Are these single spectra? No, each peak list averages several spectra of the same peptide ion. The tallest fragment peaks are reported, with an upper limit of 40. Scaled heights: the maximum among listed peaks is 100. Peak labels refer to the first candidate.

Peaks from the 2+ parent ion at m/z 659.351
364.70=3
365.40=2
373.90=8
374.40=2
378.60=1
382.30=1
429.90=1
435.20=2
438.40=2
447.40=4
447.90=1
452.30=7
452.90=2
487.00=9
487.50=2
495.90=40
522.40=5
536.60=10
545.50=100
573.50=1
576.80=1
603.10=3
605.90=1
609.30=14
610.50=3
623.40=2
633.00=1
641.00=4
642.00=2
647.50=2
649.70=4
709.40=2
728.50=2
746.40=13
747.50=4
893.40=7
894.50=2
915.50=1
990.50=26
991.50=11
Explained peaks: 522.40: y4; 609.30: y5; 746.40: y6; 373.90: y6(2+); 893.40: y7; 447.40: y7(2+); 990.50: y8; 495.90: y8(2+); 545.50: y9(2+); 709.40: b6; 364.70: y6-H2O(2+); 487.00: y8-H2O(2+); 747.50: y6 iso1; 894.50: y7 iso1; 991.50: y8 iso1
Peptide: IDVPFHSSFLR
Probability: 99%
Mods: none | Elemental formula: C62H92N16O16 | Theoretical neutral mass: 1316.6877 Da | Matched intensity: 80% | Order not shown by the fragments: I1-D2, S8-R11

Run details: Organism(s): Schizosaccharomyces pombe. Acquired with CID fragmentation. Fragments were measured at unit resolution, so match them within 0.5 m/z.